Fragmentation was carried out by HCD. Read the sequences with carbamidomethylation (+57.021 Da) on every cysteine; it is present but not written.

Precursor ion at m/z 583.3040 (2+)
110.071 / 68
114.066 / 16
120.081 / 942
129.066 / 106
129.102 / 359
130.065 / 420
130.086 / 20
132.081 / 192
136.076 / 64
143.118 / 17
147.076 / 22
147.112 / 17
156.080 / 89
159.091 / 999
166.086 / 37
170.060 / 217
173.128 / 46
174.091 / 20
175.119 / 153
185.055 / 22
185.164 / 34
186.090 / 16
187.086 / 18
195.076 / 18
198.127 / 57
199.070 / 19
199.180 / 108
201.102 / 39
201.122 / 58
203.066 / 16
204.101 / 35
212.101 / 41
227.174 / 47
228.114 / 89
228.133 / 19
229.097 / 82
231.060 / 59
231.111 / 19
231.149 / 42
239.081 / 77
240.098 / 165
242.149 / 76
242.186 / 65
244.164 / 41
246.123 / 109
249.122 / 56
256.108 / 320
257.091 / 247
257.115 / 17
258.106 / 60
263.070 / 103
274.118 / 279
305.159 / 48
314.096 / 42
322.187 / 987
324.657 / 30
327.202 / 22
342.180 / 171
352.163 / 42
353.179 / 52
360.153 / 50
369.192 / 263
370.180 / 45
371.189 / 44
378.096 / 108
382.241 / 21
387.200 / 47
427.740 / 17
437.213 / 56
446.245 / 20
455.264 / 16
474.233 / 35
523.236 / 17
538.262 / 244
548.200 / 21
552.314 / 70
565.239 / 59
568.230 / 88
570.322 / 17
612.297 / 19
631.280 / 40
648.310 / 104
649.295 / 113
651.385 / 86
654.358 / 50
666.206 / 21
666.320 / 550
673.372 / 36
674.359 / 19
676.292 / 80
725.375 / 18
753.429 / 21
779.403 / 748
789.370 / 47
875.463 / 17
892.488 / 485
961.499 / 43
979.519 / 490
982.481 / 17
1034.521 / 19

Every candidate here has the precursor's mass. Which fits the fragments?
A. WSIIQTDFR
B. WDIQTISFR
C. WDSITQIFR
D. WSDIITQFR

Choice A, WSIIQTDFR. Compare the matched b and y ions: 10 for A, 3 for B, 3 for C and 5 for D.

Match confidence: 99%
Assignments: immonium F = 120.081; immonium W = 159.091; internal-SI-CO = 173.128; y1 = 175.119; internal-II-CO = 199.180; internal-SI = 201.122; internal-II = 227.174; internal-IQ = 242.149; a2 = 246.123; b2-H2O = 256.108; b2 = 274.118; y2-NH3 = 305.159; y2 = 322.187; y5-H2O^2 = 324.657; b3-H2O = 369.192; b3 = 387.200; y3 = 437.213; y4 = 538.262; y5-H2O = 648.310; y5-NH3 = 649.295; y5 = 666.320; y6 = 779.403; y7-NH3 = 875.463; y7 = 892.488; y8-H2O = 961.499; y8 = 979.519